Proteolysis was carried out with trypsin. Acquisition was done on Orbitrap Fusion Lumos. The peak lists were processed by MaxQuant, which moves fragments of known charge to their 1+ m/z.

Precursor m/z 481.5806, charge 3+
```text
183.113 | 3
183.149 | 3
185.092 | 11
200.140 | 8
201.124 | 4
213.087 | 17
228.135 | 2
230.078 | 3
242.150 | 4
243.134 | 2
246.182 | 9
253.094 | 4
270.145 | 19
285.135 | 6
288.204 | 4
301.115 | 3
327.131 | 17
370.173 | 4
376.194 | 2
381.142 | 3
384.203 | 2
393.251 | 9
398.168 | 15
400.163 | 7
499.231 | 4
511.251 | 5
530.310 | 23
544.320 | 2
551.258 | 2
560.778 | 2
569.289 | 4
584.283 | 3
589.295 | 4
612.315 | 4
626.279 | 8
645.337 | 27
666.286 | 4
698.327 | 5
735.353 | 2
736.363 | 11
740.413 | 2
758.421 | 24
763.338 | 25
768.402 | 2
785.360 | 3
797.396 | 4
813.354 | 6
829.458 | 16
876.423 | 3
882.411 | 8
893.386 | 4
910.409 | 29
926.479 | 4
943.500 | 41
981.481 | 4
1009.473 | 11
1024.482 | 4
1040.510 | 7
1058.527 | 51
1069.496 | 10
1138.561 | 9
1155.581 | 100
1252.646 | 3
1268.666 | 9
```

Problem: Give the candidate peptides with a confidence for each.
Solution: SSLPDNAIDHFVK
ID confidence: very strong, 99%
Other possibilities: none

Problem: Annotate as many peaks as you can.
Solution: y2 (246.18); y3 (393.25); y4 (530.31); y5 (645.34); y6 (758.42); y7 (829.46); y8 (943.50); y9 (1058.53); y10 (1155.58); y11 (1268.67); y6-H2O (740.41); y8-NH3 (926.48); y9-H2O (1040.51); y10-NH3 (1138.56); y10-H2O 2+ (569.29); b3-H2O (270.15); internal SL-H2O (183.11); internal PD-CO (185.09); internal SL (201.12); internal PD (213.09); internal DN (230.08); internal DH (253.09); internal HF (285.14); internal DNA (301.12); internal PDN (327.13); internal HFV (384.20); internal PDNA (398.17); internal DHF (400.16); internal DHFV (499.23); internal PDNAI (511.25); internal PDNAID (626.28)

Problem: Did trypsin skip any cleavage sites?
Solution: None.

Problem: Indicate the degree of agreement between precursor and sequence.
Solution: From the calculated m/z, 481.5807, an error of -0.1 ppm follows.